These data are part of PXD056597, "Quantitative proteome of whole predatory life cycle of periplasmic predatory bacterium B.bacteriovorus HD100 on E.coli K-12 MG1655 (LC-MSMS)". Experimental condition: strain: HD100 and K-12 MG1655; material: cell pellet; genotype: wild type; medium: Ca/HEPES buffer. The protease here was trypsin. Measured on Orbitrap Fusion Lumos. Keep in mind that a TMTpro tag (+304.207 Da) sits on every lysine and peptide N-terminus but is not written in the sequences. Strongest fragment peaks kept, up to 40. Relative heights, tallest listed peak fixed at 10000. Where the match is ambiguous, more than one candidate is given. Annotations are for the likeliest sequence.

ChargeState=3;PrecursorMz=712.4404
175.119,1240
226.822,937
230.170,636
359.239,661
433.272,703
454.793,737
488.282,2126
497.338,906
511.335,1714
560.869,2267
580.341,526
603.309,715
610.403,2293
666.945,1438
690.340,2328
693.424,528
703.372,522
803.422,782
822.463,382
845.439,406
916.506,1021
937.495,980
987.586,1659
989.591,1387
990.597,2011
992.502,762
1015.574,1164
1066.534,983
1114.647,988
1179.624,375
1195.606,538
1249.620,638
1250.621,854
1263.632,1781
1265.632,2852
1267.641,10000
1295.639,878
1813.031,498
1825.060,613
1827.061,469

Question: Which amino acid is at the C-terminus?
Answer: That is arginine (R).

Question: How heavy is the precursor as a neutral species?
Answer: The value is 2134.299 Da, the product of (m/z − 1.00728) and 3.

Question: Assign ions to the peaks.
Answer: 175.119 y1+ +R; 690.340 y6+; 803.422 y7+ +I; 916.506 y8+ +I; 1015.574 y9+ +V; 1114.647 y10+ +V; 454.793 b3++ +GKN; 511.335 b4++ +I; 560.869 b5++ +V; 610.403 b6++ +V; 666.945 b7++ +I

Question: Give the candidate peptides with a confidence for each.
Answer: GKNIVVIIPSTTER
Confidence: very strong, 98%
Apparently also in the isolation window: QFLEDELAR [z=2] - 359.239 y3+; 488.282 y4+; 580.341 b2+; 603.309 y5+; 693.424 b3+; 822.463 b4+; 845.439 y7+; 937.495 b5+; 992.502 y8+; 1066.534 b6+; 1179.624 b7+